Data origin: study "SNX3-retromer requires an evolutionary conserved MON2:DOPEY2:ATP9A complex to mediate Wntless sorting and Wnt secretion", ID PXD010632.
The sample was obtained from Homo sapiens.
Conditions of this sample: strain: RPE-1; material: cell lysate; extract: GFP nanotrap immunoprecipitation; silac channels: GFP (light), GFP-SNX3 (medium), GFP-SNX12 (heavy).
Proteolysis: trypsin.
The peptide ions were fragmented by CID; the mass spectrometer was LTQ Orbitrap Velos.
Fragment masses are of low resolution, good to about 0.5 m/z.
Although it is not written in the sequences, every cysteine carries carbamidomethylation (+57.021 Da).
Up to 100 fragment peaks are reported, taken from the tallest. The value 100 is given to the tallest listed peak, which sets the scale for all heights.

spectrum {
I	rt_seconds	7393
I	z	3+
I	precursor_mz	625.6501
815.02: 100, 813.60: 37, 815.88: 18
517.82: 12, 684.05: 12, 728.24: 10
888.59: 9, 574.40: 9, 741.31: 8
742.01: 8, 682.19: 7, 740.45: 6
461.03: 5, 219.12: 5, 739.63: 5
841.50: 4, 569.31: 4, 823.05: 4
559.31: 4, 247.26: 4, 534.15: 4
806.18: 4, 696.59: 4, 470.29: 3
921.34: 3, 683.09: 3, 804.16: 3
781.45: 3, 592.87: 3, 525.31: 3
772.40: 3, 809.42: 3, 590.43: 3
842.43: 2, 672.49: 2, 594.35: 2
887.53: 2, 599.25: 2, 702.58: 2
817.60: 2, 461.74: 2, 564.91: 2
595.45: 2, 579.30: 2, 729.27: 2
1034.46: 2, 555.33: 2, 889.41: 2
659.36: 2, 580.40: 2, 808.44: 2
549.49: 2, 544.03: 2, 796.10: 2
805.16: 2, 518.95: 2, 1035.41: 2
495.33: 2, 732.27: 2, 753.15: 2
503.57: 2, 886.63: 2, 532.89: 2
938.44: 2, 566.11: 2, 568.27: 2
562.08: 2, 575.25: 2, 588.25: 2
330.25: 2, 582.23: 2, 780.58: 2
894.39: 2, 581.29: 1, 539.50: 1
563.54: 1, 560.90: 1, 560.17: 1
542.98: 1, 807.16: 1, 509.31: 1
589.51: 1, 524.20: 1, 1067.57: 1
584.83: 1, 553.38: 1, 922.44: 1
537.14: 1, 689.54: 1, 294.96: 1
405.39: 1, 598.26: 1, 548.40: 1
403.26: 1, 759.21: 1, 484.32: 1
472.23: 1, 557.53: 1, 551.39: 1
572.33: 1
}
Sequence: VFFDLWEEHISSSIR[+10.0083] 99%
Elemental formula: C81[13C]6H125N17[15N]4O25 | Mass error: +2.5 ppm | Explained intensity: 36% | Backbone bonds with an ion: 9 of 14 | Organism: Homo sapiens
Fragment matches: 219.12 (a2) | 247.26 (b2) | 559.31 (y5) | 560.17 (y5 isotope) | 672.49 (y6) | 684.05 (y11 2+) | 702.58 (b11 2+) | 741.31 (y12 2+) | 808.44 (b6) | 809.42 (y7) | 815.02 (y13 2+) | 888.59 (y14 2+)